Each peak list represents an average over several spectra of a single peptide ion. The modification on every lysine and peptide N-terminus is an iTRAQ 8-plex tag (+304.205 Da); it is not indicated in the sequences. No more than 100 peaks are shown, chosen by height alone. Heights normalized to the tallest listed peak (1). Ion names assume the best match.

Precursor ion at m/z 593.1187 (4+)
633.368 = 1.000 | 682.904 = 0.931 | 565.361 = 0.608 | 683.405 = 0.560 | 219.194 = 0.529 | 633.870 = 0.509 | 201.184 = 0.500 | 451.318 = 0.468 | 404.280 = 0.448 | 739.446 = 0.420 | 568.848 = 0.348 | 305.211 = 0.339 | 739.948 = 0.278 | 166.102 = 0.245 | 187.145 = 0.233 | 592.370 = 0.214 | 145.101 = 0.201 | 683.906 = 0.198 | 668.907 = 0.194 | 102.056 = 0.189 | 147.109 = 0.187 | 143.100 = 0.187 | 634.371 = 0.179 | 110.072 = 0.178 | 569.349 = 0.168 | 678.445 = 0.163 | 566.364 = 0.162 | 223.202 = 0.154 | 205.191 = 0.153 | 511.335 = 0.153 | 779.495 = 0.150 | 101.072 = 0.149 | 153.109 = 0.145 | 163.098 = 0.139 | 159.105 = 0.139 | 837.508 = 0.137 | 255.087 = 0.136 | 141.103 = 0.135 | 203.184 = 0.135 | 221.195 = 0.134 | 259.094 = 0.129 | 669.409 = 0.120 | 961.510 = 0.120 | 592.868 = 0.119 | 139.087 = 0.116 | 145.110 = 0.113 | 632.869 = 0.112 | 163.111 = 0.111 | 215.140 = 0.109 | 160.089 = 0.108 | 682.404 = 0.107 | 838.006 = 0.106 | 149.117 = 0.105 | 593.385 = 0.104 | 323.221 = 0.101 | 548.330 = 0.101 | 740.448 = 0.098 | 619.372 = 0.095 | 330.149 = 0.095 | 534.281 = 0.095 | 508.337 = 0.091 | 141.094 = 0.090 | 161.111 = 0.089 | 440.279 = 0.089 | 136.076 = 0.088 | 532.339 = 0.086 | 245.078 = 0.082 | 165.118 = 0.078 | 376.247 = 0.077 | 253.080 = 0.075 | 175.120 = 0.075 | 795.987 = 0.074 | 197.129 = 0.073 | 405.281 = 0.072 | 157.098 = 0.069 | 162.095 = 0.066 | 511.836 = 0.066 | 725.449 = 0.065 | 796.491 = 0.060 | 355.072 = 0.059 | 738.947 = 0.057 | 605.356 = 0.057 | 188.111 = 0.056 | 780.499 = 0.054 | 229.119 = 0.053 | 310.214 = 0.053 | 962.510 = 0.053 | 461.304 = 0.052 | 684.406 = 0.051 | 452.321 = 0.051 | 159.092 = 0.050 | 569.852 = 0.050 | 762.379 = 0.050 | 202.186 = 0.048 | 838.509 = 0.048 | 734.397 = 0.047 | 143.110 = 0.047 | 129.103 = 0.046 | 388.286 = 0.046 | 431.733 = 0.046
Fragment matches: {"451.318": "y(1)+", "565.361": "y(2)+", "678.445": "y(3)+", "779.495": "y(4)+", "404.280": "b(1)+", "532.339": "b(2)+", "511.335": "b(4)++", "568.848": "b(5)++", "633.368": "b(6)++", "682.904": "b(7)++", "739.446": "b(8)++", "795.987": "b(9)++", "548.330": "y(2)-NH3+", "837.508": "b(10)-H2O++", "605.356": "int. GKD", "734.397": "int. GKDE", "101.072": "imm Q", "102.056": "imm E", "305.211": "intact tag", "405.281": "b(1)+ 13C", "452.321": "y(1)+ 13C", "511.836": "b(4)++ 13C", "566.364": "y(2)+ 13C", "569.349": "b(5)++ 13C", "569.852": "b(5)++ 13C2", "633.870": "b(6)++ 13C", "634.371": "b(6)++ 13C2", "683.405": "b(7)++ 13C", "683.906": "b(7)++ 13C2", "684.406": "b(7)++ 13C3", "739.948": "b(8)++ 13C", "740.448": "b(8)++ 13C2", "780.499": "y(4)+ 13C", "796.491": "b(9)++ 13C", "838.006": "b(10)-H2O++ 13C", "838.509": "b(10)-H2O++ 13C2"}
Proposed peptides:
1. VQGKDEVILTLNK (confidence 0.99)
Modifications: only the fixed ones
Formula: C85[13C]21H185N26[15N]3O30
Intensity explained: 53%
Source protein: DNA-directed RNA polymerase subunit alpha (rpoA, P0A7Z4)
Residues whose order the peaks leave open: G3-K4

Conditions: The biological source of the sample is Escherichia coli. The peptide ions were fragmented by HCD.